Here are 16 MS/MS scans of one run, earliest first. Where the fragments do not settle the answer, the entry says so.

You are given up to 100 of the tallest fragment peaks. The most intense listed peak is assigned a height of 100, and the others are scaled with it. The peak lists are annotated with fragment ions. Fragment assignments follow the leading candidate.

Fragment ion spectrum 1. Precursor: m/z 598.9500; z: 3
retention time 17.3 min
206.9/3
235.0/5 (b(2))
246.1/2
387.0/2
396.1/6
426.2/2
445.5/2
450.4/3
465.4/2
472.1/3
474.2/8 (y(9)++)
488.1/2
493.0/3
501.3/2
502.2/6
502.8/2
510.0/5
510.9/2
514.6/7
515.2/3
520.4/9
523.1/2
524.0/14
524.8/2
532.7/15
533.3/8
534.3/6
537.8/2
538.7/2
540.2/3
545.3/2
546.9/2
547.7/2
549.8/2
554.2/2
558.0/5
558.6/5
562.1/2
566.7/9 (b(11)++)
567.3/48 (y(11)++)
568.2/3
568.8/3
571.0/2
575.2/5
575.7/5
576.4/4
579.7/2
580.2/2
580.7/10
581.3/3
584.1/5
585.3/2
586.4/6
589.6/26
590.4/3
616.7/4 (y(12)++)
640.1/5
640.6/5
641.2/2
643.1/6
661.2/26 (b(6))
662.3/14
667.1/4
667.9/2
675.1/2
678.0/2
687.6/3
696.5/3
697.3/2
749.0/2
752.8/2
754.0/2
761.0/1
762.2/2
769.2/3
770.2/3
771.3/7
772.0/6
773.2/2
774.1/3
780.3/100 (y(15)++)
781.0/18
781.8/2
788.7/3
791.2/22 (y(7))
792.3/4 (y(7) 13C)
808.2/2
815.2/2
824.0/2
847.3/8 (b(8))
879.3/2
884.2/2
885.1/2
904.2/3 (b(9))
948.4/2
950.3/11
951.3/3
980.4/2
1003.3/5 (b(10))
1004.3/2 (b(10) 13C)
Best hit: AYPETVGEGVEQNDSAK at M+1 (90%)
Explained intensity: 41%
Bonds covered: 7 of 16
Measured neutral mass: 1793.828 Da (M+1 peak)
Order taken from the database: A1-Y2, P3-T5, G7-E8, Q12-K17

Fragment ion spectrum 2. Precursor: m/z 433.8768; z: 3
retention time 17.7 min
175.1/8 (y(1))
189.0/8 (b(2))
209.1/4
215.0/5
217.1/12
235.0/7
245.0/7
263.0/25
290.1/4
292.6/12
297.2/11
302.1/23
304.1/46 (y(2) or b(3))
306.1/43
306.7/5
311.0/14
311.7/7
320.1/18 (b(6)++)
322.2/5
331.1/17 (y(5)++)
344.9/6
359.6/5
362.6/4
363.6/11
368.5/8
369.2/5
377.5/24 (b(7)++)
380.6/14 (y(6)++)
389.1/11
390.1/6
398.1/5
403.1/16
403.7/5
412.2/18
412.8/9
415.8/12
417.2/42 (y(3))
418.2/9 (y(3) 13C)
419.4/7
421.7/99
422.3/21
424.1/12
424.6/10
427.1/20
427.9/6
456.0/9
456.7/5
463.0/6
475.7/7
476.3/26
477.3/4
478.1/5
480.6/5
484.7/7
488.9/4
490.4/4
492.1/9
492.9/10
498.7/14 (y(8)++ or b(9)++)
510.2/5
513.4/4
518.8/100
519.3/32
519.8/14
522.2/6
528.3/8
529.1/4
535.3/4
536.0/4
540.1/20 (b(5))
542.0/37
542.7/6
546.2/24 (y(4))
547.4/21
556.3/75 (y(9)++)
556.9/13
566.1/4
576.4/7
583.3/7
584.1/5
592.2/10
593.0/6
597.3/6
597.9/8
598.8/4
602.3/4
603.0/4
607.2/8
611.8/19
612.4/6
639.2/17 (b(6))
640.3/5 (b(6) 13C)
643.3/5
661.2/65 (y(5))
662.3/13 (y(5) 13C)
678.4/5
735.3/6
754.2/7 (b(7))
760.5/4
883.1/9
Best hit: STDHVVDELER (99%)
Precursor error: -1.3 ppm
Explained intensity: 31%
Bonds covered: 6 of 10
Measured neutral mass: 1298.609 Da
Order taken from the database: S1-T2, D3-V5, L9-E10

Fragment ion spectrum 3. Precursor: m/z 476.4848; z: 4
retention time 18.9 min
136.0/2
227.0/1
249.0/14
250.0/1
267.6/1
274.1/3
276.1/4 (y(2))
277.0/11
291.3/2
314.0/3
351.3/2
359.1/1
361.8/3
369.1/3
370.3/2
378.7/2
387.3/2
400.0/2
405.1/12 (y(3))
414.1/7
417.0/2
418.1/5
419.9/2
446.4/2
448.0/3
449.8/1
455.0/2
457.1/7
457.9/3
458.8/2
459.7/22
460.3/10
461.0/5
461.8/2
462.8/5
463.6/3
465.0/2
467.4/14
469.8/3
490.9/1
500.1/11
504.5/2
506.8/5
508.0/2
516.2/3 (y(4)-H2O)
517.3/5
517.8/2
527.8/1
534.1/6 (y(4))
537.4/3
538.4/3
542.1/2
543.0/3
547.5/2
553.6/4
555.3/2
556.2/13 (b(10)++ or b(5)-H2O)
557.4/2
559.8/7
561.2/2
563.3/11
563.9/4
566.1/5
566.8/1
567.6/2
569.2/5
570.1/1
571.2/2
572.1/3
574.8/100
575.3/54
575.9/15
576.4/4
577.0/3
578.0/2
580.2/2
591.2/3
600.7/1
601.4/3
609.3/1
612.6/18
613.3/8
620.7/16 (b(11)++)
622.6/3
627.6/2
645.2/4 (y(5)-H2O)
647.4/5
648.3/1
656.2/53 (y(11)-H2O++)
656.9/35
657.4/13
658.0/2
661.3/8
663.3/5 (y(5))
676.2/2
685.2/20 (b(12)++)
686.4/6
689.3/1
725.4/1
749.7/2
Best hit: LLPHLHEDGVEEEETR (99%)
Precursor error: -1.0 ppm
Explained intensity: 20%
Bonds covered: 4 of 15
Measured neutral mass: 1901.910 Da
Order taken from the database: L1-E11, T15-R16

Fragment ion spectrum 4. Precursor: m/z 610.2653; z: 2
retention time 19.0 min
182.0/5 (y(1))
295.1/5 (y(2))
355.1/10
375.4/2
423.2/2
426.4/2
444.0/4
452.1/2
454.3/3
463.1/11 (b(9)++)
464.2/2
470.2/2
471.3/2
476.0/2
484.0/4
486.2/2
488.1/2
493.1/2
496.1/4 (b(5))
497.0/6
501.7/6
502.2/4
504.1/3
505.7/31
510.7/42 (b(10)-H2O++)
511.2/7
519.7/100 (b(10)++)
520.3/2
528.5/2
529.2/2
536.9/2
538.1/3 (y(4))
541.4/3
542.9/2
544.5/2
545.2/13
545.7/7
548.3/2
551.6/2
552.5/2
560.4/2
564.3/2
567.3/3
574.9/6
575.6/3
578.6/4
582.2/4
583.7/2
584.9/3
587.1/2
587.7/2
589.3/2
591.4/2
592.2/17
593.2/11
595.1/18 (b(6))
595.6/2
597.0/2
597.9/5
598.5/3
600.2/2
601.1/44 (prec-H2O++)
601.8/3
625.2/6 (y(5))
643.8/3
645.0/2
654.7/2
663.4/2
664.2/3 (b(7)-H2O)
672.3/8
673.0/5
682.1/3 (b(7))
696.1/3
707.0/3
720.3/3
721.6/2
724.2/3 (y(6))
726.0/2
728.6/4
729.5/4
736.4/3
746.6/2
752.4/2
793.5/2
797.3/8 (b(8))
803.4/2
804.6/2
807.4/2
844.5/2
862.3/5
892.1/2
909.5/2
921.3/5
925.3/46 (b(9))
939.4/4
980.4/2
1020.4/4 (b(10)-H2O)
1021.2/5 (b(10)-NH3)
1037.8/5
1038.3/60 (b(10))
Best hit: ADHGDVSDQLY (99%)
Precursor error: +0.6 ppm
Explained intensity: 55%
Bonds covered: 6 of 10
Measured neutral mass: 1218.516 Da
Order taken from the database: A1-D5

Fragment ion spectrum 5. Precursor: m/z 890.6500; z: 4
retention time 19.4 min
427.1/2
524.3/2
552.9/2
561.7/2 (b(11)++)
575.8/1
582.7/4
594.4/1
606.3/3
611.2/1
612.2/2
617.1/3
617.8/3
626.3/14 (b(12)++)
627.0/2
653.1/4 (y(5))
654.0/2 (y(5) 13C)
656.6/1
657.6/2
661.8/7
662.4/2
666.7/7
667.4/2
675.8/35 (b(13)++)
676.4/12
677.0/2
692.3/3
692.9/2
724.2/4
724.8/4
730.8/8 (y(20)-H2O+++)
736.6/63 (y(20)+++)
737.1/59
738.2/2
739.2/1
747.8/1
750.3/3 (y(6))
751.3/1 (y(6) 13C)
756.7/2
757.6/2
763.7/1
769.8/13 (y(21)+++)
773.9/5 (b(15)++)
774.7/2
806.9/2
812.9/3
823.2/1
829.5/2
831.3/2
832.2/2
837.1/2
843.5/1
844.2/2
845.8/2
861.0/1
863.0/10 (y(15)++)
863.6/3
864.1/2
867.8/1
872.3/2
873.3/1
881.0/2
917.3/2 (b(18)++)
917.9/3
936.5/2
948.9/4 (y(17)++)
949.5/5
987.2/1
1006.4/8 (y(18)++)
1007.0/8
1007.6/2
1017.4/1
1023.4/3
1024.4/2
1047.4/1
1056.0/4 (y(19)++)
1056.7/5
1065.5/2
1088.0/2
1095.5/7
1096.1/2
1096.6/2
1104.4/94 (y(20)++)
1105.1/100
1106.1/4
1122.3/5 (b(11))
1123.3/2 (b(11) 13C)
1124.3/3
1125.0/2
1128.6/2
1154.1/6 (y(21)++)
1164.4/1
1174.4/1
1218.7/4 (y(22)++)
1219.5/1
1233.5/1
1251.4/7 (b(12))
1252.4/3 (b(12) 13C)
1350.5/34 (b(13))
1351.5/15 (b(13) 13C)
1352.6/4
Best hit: GEGPEESHEAVEVPVDDGPDEATPQVHPEHPDR at M+2 (99%)
Explained intensity: 51%
Bonds covered: 9 of 32
Measured neutral mass: 3558.571 Da (M+2 peak)
Order taken from the database: G1-V11, D17-G18, P19-H27, E29-R33

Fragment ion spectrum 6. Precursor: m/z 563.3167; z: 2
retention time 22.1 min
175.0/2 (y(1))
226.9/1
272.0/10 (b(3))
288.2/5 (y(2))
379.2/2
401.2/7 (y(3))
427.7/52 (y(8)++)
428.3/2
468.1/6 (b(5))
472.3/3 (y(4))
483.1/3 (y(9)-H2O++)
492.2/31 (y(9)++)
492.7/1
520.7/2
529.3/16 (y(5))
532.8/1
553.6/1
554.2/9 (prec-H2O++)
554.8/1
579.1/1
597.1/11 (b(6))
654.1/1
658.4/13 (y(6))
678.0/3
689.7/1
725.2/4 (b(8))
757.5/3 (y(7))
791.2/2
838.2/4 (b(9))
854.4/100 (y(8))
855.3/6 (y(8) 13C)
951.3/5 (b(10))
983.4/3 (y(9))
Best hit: AAEPVEGALIR (99%)
Precursor error: -0.1 ppm
Explained intensity: 93%
Bonds covered: 9 of 10
Measured neutral mass: 1124.619 Da
Order taken from the database: none

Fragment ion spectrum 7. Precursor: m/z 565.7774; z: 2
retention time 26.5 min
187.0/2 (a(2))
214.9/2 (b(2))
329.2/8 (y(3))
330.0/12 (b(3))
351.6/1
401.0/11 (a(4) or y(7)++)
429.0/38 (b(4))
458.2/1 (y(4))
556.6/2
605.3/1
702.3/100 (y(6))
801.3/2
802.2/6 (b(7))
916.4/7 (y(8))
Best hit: DVDVPFEPGR (99%)
Precursor error: -0.1 ppm
Explained intensity: 97%
Bonds covered: 5 of 9
Measured neutral mass: 1129.540 Da
Order taken from the database: D1-V2, P5-F6, P8-R10

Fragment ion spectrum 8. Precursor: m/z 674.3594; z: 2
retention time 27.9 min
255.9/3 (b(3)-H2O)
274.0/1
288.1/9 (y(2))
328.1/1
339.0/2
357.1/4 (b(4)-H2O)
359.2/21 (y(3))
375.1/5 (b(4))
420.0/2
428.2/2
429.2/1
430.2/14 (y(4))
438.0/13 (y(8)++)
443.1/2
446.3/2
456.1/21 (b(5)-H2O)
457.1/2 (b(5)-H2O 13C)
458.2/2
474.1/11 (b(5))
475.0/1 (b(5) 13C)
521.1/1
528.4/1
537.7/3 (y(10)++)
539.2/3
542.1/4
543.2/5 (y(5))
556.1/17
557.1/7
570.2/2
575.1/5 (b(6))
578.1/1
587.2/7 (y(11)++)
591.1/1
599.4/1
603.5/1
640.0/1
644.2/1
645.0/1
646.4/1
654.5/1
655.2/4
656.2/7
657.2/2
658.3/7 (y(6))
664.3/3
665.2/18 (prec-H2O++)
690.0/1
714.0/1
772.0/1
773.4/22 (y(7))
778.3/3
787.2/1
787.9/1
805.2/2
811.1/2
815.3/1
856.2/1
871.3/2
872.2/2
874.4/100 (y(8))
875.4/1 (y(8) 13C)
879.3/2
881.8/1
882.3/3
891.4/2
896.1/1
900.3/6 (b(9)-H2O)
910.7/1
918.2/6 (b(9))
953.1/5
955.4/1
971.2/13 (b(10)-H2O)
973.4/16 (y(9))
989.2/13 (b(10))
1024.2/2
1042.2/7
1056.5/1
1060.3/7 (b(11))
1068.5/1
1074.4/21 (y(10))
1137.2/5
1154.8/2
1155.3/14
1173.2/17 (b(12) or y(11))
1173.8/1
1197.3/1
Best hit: SSVTVTDDIAAIR (99%)
Precursor error: +0.1 ppm
Explained intensity: 72%
Bonds covered: 10 of 12
Measured neutral mass: 1346.704 Da
Order taken from the database: I12-R13

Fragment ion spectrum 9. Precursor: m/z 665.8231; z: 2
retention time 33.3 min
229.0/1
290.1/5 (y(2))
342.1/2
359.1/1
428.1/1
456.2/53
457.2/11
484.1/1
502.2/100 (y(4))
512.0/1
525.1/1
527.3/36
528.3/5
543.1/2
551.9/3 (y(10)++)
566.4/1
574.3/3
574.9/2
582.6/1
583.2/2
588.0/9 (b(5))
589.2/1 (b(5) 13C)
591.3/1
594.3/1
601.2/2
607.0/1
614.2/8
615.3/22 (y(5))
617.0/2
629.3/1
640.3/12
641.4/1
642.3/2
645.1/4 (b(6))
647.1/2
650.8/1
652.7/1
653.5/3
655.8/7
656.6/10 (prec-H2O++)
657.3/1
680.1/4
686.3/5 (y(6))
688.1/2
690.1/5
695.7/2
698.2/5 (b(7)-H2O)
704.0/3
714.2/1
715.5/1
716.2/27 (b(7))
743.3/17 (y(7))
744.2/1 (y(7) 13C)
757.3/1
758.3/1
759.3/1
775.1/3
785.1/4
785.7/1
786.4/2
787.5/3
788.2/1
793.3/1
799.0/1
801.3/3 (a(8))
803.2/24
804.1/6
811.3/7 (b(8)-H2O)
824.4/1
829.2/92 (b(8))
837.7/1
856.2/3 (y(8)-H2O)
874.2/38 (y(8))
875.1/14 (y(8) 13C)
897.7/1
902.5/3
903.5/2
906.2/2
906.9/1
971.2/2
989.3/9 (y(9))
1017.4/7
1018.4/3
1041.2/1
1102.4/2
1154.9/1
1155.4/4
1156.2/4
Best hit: DLIDMGAIPDDR (90%)
Precursor error: +6.1 ppm
Explained intensity: 58%
Bonds covered: 8 of 11
Measured neutral mass: 1329.632 Da
Order taken from the database: D1-L2, P9-D10, D11-R12

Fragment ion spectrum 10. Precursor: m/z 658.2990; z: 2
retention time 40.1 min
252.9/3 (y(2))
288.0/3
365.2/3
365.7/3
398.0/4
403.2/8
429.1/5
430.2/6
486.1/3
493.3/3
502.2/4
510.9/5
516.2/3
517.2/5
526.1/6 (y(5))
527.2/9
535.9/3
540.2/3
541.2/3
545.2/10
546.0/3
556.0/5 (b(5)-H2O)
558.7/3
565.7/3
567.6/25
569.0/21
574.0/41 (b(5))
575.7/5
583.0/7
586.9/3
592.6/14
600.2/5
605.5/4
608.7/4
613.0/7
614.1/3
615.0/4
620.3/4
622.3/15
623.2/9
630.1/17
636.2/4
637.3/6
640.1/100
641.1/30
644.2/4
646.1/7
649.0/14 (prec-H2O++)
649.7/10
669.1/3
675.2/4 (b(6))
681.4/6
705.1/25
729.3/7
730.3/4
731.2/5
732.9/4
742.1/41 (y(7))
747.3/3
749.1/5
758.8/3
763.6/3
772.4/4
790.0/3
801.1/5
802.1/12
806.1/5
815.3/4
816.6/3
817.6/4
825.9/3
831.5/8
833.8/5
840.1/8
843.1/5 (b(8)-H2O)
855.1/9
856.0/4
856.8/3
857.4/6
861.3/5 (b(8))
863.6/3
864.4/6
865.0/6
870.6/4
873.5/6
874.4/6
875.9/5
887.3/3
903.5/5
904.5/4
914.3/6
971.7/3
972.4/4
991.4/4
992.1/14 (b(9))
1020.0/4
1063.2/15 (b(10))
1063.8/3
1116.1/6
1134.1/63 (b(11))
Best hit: TIEMVTDAMAAY (99%)
Precursor error: -0.1 ppm
Explained intensity: 25%
Bonds covered: 7 of 11
Measured neutral mass: 1314.583 Da
Order taken from the database: T1-V5

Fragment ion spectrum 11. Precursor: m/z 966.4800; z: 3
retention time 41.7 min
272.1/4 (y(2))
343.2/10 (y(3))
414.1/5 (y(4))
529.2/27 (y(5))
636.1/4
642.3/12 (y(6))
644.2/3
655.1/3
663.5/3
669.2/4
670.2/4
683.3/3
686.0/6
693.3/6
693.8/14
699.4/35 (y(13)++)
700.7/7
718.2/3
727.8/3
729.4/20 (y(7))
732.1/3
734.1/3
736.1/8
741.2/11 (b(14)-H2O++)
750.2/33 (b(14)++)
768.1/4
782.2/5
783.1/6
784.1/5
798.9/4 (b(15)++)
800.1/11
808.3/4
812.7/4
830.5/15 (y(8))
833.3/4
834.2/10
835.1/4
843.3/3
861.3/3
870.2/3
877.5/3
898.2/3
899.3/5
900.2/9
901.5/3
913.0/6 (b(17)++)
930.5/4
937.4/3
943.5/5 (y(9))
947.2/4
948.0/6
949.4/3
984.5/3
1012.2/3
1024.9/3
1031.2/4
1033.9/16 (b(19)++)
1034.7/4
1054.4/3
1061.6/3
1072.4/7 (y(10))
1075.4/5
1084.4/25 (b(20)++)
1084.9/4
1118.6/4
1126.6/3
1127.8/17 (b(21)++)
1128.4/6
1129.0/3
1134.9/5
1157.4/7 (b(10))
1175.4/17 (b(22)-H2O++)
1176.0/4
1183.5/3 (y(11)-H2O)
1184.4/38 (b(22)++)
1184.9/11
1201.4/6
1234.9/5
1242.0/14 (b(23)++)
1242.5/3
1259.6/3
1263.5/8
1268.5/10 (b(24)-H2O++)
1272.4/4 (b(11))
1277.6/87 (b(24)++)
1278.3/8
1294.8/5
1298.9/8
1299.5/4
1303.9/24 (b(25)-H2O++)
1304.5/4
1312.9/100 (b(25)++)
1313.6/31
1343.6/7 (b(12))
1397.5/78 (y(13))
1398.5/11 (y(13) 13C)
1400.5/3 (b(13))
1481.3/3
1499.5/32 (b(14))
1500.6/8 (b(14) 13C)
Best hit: TLHEESFEALDAGVPVEEITSIDAAPR at M+1 (99%)
Explained intensity: 67%
Bonds covered: 15 of 26
Measured neutral mass: 2896.418 Da (M+1 peak)
Order taken from the database: T1-L10, V16-E17, P26-R27

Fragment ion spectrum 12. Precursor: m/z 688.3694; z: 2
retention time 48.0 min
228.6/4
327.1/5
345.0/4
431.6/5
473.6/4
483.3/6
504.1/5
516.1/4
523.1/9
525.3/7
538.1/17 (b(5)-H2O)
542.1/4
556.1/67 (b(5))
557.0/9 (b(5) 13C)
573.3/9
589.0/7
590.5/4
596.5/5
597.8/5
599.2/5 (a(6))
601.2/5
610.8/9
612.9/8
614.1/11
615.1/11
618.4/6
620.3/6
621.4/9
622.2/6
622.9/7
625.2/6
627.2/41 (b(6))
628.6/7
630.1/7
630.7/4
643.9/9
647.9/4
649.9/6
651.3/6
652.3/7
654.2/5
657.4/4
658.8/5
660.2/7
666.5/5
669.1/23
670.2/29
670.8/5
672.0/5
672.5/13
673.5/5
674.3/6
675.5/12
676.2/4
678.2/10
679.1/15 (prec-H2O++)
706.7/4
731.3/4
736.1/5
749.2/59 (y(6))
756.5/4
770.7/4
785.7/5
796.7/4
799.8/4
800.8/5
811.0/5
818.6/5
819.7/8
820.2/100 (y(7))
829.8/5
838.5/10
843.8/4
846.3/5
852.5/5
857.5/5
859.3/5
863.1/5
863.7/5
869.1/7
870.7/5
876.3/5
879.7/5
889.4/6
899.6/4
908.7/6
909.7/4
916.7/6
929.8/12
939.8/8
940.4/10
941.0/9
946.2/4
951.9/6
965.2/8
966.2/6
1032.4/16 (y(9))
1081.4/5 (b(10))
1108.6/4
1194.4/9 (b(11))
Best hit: LTELVAPLEDIY (99%)
Precursor error: -2.9 ppm
Explained intensity: 37%
Bonds covered: 5 of 11
Measured neutral mass: 1374.724 Da
Order taken from the database: L1-E3, L4-V5, P7-D10

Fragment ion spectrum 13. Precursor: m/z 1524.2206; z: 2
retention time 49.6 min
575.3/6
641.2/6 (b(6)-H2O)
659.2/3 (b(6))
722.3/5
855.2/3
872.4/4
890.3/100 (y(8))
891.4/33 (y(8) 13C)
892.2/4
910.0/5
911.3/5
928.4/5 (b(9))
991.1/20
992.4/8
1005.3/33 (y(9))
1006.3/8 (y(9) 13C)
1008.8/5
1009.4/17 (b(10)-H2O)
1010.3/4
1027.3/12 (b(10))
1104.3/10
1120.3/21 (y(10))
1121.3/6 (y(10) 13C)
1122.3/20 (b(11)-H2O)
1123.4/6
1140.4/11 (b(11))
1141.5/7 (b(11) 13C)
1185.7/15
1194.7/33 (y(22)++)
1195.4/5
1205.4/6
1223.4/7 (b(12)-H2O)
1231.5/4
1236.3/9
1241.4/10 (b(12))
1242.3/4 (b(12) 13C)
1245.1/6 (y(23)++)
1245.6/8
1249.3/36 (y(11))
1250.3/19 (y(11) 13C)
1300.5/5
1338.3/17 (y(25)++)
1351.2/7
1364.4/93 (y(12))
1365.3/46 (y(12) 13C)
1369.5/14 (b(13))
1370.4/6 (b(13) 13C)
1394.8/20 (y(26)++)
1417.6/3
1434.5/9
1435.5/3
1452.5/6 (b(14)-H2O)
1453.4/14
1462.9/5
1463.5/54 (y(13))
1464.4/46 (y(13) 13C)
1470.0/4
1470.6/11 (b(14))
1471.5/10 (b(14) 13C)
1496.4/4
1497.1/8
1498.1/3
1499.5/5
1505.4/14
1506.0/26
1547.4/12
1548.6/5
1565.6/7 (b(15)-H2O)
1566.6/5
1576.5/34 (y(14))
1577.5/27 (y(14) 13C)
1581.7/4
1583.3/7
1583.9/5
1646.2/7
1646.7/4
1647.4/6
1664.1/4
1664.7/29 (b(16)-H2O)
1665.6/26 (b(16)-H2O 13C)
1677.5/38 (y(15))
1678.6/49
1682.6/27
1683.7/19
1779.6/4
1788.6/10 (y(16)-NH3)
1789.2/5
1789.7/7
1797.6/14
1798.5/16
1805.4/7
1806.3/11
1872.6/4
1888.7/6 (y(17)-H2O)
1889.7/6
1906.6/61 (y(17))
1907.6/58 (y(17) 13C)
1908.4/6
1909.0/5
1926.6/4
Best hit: EELGETPATVITQTIVDEDDPAFDDPTK at M+1 (99%)
Explained intensity: 68%
Bonds covered: 16 of 27
Measured neutral mass: 3046.427 Da (M+1 peak)
Order taken from the database: G4-E5, P7-T9, P21-K28

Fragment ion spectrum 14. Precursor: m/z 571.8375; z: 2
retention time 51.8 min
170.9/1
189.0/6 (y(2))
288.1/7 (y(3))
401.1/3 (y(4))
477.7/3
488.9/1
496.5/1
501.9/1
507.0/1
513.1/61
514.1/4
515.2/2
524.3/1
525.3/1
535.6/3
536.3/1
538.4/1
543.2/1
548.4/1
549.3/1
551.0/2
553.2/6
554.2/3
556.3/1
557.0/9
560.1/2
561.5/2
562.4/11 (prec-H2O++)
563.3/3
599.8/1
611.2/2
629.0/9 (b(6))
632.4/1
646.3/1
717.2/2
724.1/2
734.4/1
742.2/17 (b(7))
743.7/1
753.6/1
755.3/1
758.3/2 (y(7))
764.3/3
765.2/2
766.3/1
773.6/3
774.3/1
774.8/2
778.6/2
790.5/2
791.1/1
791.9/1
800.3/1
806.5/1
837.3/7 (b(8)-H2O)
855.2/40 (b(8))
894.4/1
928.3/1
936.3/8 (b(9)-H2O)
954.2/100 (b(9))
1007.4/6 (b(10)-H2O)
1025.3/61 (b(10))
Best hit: TLGIDELIVAV (99%)
Precursor error: +0.9 ppm
Explained intensity: 65%
Bonds covered: 6 of 10
Measured neutral mass: 1141.660 Da
Order taken from the database: T1-I4, D5-E6

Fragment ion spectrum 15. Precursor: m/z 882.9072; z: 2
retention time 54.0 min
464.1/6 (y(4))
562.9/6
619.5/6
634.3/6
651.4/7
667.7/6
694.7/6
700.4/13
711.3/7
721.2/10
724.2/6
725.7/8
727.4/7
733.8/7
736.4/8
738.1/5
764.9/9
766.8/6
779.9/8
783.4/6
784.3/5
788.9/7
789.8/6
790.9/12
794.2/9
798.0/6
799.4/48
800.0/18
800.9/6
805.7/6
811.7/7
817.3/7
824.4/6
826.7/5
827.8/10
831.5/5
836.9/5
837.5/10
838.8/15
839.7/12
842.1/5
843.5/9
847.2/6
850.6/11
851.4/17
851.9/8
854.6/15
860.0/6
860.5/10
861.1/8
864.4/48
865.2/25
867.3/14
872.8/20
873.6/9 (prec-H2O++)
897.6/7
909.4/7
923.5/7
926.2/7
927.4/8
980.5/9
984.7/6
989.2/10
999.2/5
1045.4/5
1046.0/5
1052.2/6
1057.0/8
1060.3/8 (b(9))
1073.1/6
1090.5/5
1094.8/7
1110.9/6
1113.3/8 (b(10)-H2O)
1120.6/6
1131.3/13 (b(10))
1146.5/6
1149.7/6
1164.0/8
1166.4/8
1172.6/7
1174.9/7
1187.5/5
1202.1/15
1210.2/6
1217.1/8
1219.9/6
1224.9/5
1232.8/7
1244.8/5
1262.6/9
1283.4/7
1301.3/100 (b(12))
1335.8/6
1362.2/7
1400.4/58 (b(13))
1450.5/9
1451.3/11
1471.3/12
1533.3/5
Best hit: WTDQGEDDLAAVVAQF (65%)
Measured neutral mass: 1763.800 Da

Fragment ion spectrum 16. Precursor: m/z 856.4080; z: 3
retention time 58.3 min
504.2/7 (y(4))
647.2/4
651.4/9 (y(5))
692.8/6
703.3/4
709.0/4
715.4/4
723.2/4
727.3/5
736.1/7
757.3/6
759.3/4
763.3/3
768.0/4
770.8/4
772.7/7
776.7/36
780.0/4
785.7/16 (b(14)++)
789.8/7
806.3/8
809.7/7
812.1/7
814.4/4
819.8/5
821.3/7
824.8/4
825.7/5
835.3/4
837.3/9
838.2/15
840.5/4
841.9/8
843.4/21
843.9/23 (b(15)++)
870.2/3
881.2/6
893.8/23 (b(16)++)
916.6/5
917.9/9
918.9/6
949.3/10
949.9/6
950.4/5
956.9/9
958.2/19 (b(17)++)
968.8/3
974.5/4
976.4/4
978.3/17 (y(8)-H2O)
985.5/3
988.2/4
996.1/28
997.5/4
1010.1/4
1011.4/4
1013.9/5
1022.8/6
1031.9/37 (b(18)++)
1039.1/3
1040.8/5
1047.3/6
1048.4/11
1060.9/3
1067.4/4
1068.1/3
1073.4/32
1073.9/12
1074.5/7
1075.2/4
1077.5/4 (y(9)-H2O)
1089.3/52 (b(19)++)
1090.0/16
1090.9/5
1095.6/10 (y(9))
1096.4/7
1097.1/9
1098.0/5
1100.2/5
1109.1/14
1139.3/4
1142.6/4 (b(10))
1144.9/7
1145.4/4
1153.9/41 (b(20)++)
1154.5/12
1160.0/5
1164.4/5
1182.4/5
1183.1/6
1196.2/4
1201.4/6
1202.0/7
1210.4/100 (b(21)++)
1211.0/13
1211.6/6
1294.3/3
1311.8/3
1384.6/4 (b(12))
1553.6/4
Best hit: RDELADIEAEIESVDTEFDELK at M+1 (99%)
Explained intensity: 38%
Bonds covered: 11 of 21
Measured neutral mass: 2566.202 Da (M+1 peak)
Order taken from the database: R1-E10, I11-E12

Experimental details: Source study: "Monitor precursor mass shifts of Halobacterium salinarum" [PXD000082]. Species listed for the study: Halobacterium salinarum and Homo sapiens. The study monitors systematic precursor mass shifts in high-resolution LC-MS/MS proteomics data, using tryptic digests of Halobacterium salinarum NRC-1 lysates, including a gas vesicle-depleted lysate, and human lung adenocarcinoma cell line lysates. This run is a gas vesicle-depleted lysate of H. salinarum NRC-1. Conditions of this sample: strain: NRC-1; material: gas vesicle-depleted cell lysate; medium: complex Halobacterium medium with trace metals (CM+). Peptides were generated by digestion with trypsin. Data were collected with CID fragmentation on LTQ Orbitrap. Fragment m/z values are accurate only to about 0.5.